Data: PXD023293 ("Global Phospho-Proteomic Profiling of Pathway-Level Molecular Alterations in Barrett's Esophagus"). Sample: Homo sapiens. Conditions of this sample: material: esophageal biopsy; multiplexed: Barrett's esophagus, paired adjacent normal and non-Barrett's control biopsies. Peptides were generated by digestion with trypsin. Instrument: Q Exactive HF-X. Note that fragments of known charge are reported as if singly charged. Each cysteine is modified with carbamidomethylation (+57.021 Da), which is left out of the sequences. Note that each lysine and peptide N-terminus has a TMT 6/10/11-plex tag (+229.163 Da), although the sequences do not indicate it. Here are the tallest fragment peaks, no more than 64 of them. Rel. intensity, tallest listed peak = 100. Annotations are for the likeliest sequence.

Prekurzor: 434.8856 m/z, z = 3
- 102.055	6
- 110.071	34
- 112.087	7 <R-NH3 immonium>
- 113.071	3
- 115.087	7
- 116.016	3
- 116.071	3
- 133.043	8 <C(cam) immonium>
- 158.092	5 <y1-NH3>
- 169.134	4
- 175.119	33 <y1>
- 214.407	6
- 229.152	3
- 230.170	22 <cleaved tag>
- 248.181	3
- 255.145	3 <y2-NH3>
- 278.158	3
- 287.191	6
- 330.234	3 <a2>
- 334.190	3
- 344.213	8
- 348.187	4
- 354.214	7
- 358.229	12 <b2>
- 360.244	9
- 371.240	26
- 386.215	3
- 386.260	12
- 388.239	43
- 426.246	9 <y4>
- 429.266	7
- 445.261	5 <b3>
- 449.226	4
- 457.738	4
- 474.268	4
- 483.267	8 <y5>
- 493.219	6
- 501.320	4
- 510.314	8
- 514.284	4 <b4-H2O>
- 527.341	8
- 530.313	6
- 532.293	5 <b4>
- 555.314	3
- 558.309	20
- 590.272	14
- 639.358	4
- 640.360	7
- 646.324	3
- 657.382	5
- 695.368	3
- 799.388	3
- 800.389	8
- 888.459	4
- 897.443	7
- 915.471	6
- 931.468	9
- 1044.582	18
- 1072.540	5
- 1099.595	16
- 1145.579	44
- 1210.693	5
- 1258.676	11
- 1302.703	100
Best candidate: AGSSCQGPGPR - 90%
Monoisotopic mass: 1301.6349 Da
Share of listed intensity explained: 19%
Cleavages seen: 6 of 10
From protein: Protein Daple (CCDC88C, Q9P219)
Residues: 1867-1877
Species: Homo sapiens
Measured neutral mass: 1301.635 Da
Residues the ladder does not order: A1-G2, C5-Q6, P8-P10